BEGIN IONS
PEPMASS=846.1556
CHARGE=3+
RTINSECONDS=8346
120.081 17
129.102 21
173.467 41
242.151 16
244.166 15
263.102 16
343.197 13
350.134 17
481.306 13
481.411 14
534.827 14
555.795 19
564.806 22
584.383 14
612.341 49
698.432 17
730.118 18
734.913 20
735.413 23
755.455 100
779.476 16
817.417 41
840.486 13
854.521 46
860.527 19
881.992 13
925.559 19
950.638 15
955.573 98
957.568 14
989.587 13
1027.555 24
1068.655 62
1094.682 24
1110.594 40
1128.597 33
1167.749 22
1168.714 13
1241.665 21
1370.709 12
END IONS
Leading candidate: S(fo)FSPLKEPLTIQVLTVGNALRPK
Confidence: 45%
Alternatives: (fo)-SFSPLKEPLTIQVLTVGNALRPK (35%)
Positional isomers that this scan does not fully resolve.
Measured neutral mass: 2535.445 Da
Peak identities for the leading candidate: 120.081 imm(F) | 129.102 y1-H2O+ | 242.151 int IQ | 244.166 y2+ | 263.102 b2+ | 343.197 int TIQ | 350.134 b3+ | 534.827 y10++ | 555.795 b10-H2O++ | 564.806 b10++ | 584.383 y5+ | 612.341 b11-H2O++ | 698.432 y6+ | 734.913 b13++ | 735.413 b13++ 13C | 755.455 y7+ | 817.417 b7+ | 840.486 prec-NH3+++ | 854.521 y8+ | 860.527 y16++ | 955.573 y9+ | 1027.555 b9+ | 1068.655 y10+ | 1110.594 b10-H2O+ | 1128.597 b10+ | 1241.665 b11+

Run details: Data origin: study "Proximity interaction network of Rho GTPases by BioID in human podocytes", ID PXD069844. The sample was prepared from Homo sapiens. Sample details: material: immortalized podocytes, streptavidin pulldown. Enzyme used for proteolysis: trypsin. For these measurements the instrument was Orbitrap Fusion.